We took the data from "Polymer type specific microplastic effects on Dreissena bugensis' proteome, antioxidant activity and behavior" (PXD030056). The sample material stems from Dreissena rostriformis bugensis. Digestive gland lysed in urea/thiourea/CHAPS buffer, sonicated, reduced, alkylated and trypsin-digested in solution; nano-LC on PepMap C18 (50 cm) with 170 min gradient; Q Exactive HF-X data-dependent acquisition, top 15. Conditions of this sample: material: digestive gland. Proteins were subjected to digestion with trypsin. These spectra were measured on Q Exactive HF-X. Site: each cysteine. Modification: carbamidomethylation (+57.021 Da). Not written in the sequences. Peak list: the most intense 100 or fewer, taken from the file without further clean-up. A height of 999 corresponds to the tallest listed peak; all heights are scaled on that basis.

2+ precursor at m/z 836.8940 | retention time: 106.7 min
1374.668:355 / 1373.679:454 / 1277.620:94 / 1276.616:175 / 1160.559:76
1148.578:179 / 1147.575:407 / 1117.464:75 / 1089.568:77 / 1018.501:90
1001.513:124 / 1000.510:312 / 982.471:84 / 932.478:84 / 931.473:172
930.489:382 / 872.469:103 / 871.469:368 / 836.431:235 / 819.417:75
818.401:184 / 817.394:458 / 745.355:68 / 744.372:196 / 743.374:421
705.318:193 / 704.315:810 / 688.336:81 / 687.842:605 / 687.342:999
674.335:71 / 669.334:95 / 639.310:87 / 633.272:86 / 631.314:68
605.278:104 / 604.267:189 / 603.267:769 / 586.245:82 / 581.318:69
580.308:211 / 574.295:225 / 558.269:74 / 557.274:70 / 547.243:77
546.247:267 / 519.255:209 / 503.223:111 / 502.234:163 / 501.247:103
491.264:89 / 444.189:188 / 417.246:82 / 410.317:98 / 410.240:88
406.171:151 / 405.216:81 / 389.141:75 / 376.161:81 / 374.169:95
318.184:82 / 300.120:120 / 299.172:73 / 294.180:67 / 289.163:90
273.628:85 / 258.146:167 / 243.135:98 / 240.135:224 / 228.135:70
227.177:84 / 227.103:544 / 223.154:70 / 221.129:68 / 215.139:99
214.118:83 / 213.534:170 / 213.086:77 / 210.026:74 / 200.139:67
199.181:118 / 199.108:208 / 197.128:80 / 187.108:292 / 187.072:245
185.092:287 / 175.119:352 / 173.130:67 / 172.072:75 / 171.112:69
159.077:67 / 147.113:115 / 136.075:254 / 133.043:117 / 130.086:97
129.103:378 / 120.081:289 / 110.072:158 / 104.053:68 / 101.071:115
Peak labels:
imm. F 120.081
imm. Y 136.075
y1 175.119
b2 185.092
b3 300.120
internal PEF 374.169
internal FEK 405.216
y3 417.246
b9(2+) 547.243
y8(2+) 574.295
y4 580.308
y10(2+) 687.342
y10(2+) M+1 687.842
y5 743.374
y5 M+1 744.372
y6 871.469
y6 M+1 872.469
y7 1000.510
y7 M+1 1001.513
y8 1147.575
y8 M+1 1148.578
y9 1276.616
y9 M+1 1277.620
y10 1373.679
Assignment: [Acetyl]-AADPEFEKYYLER
Assignment confidence: near certain
Mods: acetylation on the N-terminus; Formula: C77H109N17O25; Calculated monoisotopic mass: 1671.7781 Da; Mass error: -2.8 ppm; Intensity explained: 36%; Cleavages seen: 10 of 12; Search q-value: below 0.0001; Source protein: Sperm-associated antigen 16 protein (DPMN_078237, A0A9D3YNF5); Location: 2-14; Measured neutral mass: 1671.773 Da; Stretches of unproven order: A1-A2, L11-E12